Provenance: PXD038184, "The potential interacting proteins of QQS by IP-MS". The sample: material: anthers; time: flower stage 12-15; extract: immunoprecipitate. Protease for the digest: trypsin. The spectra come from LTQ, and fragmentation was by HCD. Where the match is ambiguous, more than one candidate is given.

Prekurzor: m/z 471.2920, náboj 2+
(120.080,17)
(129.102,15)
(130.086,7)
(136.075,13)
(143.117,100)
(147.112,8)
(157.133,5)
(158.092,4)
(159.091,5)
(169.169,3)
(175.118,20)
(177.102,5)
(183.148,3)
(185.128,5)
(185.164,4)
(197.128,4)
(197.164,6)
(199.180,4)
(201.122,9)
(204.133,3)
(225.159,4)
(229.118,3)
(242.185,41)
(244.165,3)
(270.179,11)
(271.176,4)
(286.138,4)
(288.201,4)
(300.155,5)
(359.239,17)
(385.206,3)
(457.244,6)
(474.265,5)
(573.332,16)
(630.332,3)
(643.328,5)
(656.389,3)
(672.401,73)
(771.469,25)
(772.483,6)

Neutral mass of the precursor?
Taking the proton mass 1.00728 off the m/z and then multiplying by 2 gives 940.569 Da.

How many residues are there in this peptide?
8 amino acid residues.

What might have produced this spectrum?
[+57.0215]-IVVVDAIR
Assignment confidence: fairly high, 90%
Close rivals: none

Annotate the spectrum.
m/z 175.118: y1+ +R
m/z 288.201: y2+ +I
m/z 359.239: y3+ +A
m/z 474.265: y4+ +D
m/z 573.332: y5+ +V
m/z 672.401: y6+ +V
m/z 771.469: y7+ +V
m/z 270.179: b2+ +[+57.0215]-IV
m/z 158.092: y1-NH3+
m/z 271.176: y2-NH3+
m/z 143.117: a1+
m/z 242.185: a2+
m/z 157.133: internal-AI-CO
m/z 185.128: internal-AI
m/z 286.138: internal-VDA
m/z 300.155: internal-DAI
m/z 385.206: internal-VVDA

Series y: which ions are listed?
y1, y2, y3, y4, y5, y6 and y7.